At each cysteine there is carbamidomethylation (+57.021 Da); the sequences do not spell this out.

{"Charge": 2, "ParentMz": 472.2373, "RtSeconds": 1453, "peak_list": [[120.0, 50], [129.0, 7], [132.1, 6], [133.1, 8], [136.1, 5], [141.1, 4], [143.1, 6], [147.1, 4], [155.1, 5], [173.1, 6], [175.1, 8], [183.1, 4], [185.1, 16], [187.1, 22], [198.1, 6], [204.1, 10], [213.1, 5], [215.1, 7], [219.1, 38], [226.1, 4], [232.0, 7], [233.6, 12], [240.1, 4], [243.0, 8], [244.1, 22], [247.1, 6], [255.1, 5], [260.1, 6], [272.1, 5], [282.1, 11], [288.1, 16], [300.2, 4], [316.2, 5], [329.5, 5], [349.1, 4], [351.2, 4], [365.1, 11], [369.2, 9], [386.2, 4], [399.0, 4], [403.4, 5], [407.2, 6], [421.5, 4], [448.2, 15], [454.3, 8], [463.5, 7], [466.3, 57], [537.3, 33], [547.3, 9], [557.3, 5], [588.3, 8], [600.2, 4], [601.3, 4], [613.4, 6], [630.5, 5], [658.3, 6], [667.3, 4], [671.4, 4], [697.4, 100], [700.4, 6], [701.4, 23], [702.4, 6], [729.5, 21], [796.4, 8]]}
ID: FVCAPPSR[Label:13C(6)15N(4)], 0.99
Modified residues: a heavy SILAC label on R8; Chemical formula: C35[13C]6H64N8[15N]4O11S; Calculated monoisotopic mass: 942.4621 Da; Error: -2.2 ppm; Intensity explained: 45%; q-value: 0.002; Protein: Nuclear pore membrane glycoprotein 210 (NUP210, Q8TEM1); Location: 744-751; Taxon: Homo sapiens; Precursor neutral mass: 942.460 Da
Peak assignments:
- 185.1: y(1)
- 272.1: y(2)
- 369.2: y(3)
- 466.3: y(4)
- 233.6: y(4)^2+
- 537.3: y(5)
- 697.4: y(6)
- 796.4: y(7)
- 247.1: b(2)
- 407.2: b(3)
- 351.2: y(3)-H2O
- 448.2: y(4)-H2O
- 557.3: b(5)-H2O
- 219.1: a(2)
- 547.3: a(5)

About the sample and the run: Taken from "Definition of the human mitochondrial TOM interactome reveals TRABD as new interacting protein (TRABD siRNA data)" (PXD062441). Organism: Homo sapiens. The sample: strain: HEK293 Flp-In T-REx; material: whole cell lysate; medium: SILAC DMEM high glucose with 10% dialyzed FBS; time: 72 h after siRNA transfection; silac mix: TRABD siRNA versus non-targeting siRNA. Proteins were subjected to digestion with trypsin. Fragmentation: HCD; instrument: Orbitrap Ascend. Fragment m/z values are accurate only to about 0.5.